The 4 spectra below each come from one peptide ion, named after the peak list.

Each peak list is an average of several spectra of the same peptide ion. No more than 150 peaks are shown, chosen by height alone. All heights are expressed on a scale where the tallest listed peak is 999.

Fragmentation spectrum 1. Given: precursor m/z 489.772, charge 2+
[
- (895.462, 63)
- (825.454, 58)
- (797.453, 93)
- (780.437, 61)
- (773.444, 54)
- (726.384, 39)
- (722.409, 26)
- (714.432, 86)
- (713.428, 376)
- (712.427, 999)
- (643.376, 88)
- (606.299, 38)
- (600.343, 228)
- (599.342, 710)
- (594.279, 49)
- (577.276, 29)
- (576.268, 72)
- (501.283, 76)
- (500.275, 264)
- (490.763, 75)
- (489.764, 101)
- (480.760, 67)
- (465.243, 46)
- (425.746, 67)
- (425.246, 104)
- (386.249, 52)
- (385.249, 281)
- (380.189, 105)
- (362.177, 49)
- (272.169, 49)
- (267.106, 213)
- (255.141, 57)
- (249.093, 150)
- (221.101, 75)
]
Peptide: EHLVDIPR (99%)
Molecular formula: C43H71N13O13 | Explained intensity: 86%
Peak annotations: 249.093 b_2-18, 255.141 y_2-17, 267.106 b_2, 272.169 y_2, 362.177 b_3-18, 380.189 b_3, 385.249 y_3, 386.249 y_3 isotope, 425.246 y_7^2, 425.746 y_7^2 isotope, 465.243 internal HLVD, 480.760 prec-18^2, 489.764 prec^2, 500.275 y_4, 501.283 y_4 isotope, 576.268 b_5-18, 577.276 b_5-18 isotope, 594.279 b_5, 599.342 y_5, 600.343 y_5 isotope, 712.427 y_6, 713.428 y_6 isotope, 714.432 y_6 2nd isotope

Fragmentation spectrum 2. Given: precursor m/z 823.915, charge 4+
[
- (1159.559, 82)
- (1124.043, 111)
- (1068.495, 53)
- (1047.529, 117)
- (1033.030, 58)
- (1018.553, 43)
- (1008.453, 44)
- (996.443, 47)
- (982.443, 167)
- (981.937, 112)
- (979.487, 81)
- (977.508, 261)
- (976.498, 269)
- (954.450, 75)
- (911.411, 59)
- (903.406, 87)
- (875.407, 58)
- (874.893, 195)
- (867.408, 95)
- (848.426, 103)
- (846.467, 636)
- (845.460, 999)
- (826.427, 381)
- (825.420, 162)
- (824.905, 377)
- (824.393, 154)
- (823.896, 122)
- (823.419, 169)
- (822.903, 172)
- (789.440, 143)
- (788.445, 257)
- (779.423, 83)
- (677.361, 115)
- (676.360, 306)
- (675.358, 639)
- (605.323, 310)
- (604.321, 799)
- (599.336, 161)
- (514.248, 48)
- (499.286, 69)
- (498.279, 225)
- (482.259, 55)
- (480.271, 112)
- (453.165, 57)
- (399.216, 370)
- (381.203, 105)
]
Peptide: EVVAVTGDGTNDAPALHEADIGLAMGIAGTEVAK (90%)
Molecular formula: C140H230N38O51S | Explained intensity: 70%
Peak annotations: 381.203 b_4-18, 399.216 b_4, 453.165 internal HEAD, 480.271 b_5-18, 498.279 b_5, 499.286 b_5 isotope, 599.336 b_6, 604.321 y_6, 605.323 y_6 isotope, 675.358 y_7, 676.360 y_7 isotope, 677.361 y_7 2nd isotope, 788.445 y_8, 789.440 y_8 isotope, 823.896 prec^4, 845.460 y_9, 846.467 y_9 isotope, 911.411 b_10-18, 976.498 y_10, 977.508 y_10 isotope, 981.937 b_20^2, 982.443 b_20^2 isotope, 1047.529 y_11

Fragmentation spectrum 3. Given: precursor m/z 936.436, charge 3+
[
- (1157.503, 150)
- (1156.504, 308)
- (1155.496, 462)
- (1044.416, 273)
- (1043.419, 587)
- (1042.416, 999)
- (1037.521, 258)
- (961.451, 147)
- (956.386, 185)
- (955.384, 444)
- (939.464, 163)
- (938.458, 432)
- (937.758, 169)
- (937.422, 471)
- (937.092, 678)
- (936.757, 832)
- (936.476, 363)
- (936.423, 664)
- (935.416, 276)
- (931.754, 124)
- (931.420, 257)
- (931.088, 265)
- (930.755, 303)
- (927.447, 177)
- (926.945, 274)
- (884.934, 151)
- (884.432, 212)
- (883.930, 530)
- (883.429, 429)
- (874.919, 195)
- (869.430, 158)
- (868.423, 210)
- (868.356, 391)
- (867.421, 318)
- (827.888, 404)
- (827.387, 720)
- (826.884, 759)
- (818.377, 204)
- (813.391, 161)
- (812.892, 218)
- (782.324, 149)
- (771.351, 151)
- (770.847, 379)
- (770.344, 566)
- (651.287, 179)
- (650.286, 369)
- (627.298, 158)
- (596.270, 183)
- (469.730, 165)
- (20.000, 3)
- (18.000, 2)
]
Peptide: GHSSQVTGLAVDTNGDIISSSMDC(+57.02)TVR (90%)
Molecular formula: C112H187N35O45S2 | Explained intensity: 92%
Peak annotations: 469.730 b_10^2, 596.270 b_6, 627.298 b_13^2, 650.286 y_5, 651.287 y_5 isotope, 770.344 b_16^2, 770.847 b_16^2 isotope, 771.351 b_16^2 2nd isotope, 818.377 b_17-17^2, 826.884 b_17^2, 827.387 b_17^2 isotope, 827.888 b_17^2 2nd isotope, 867.421 b_9, 868.356 y_7, 868.423 b_9 isotope, 869.430 b_9 2nd isotope, 874.919 b_18-17^2, 883.429 b_18^2, 883.930 b_18^2 isotope, 884.432 b_18^2 2nd isotope, 884.934 b_18^2 3rd isotope, 926.945 b_19^2, 927.447 b_19^2 isotope, 930.755 prec-17^3, 931.088 prec-17^3 isotope, 931.420 prec-17^3 2nd isotope, 931.754 prec-17^3 3rd isotope, 936.423 prec^3, 936.757 prec^3 isotope, 937.092 prec^3 2nd isotope, 937.422 prec^3 3rd isotope, 938.458 b_10, 939.464 b_10 isotope, 955.384 y_8, 956.386 y_8 isotope, 961.451 b_20-18^2, 1037.521 b_11, 1042.416 y_9, 1043.419 y_9 isotope, 1044.416 y_9 2nd isotope, 1155.496 y_10, 1156.504 y_10 isotope, 1157.503 y_10 2nd isotope

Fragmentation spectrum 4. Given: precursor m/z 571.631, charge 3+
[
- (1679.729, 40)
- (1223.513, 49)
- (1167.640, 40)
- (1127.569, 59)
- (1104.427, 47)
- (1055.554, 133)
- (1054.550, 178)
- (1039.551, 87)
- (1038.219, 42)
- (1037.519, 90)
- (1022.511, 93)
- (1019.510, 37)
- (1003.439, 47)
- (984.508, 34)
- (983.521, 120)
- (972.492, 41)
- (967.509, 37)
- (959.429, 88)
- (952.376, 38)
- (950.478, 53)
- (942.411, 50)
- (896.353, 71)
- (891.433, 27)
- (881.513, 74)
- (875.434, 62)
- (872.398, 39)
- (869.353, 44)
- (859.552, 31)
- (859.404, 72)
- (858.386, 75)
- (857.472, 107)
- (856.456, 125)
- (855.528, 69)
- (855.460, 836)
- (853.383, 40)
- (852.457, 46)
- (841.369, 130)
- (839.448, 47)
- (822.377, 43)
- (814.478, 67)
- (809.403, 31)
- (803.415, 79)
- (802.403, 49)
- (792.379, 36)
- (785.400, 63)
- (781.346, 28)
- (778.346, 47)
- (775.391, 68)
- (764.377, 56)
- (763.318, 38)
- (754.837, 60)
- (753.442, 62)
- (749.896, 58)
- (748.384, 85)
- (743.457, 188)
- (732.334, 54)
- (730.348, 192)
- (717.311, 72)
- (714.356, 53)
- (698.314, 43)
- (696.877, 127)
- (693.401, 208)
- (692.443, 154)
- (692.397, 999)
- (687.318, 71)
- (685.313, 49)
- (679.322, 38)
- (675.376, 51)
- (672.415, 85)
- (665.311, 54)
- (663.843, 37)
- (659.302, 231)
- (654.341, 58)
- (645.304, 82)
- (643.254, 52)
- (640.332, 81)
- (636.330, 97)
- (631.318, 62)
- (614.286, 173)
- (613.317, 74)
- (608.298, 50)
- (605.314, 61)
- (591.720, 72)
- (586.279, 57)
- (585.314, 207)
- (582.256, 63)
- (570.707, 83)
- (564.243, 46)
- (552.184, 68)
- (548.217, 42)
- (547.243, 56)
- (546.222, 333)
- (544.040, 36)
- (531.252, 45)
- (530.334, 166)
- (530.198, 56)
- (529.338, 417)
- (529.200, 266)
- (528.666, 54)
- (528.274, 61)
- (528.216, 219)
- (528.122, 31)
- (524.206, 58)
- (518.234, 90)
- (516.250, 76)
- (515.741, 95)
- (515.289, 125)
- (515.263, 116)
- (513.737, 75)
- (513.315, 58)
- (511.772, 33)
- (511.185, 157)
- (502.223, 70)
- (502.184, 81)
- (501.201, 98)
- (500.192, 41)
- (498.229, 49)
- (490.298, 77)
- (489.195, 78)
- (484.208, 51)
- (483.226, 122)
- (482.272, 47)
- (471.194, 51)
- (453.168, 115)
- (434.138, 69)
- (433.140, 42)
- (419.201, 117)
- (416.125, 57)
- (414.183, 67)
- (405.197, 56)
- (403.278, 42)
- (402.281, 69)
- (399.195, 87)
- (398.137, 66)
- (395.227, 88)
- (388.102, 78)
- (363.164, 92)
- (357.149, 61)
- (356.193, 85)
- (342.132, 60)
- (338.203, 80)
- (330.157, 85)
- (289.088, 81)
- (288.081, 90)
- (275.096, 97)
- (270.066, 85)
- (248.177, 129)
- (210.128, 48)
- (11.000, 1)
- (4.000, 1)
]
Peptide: GSC(+57.02)QIIAQYYQLIR (90%)
Molecular formula: C76H121N21O22S | Explained intensity: 41%
Peak annotations: 363.164 internal AQY, 416.125 b_4-17, 433.140 b_4, 515.263 internal C(+57.02)QII, 518.234 a_5, 528.216 b_5-18, 529.200 b_5-17, 529.338 y_4, 530.198 b_5-17 isotope, 530.334 y_4 isotope, 546.222 b_5, 631.318 a_6, 659.302 b_6, 675.376 y_5-17, 692.397 y_5, 693.401 y_5 isotope, 730.348 b_7, 841.369 b_8-17, 855.460 y_6, 856.456 y_6 isotope, 857.472 y_6 2nd isotope, 858.386 b_8, 859.404 b_8 isotope, 983.521 y_7, 984.508 y_7 isotope, 1003.439 b_9-18, 1037.519 y_8-17, 1054.550 y_8, 1055.554 y_8 isotope, 1167.640 y_9

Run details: The biological source of the sample is Zea mays. Fragmentation mode: CID.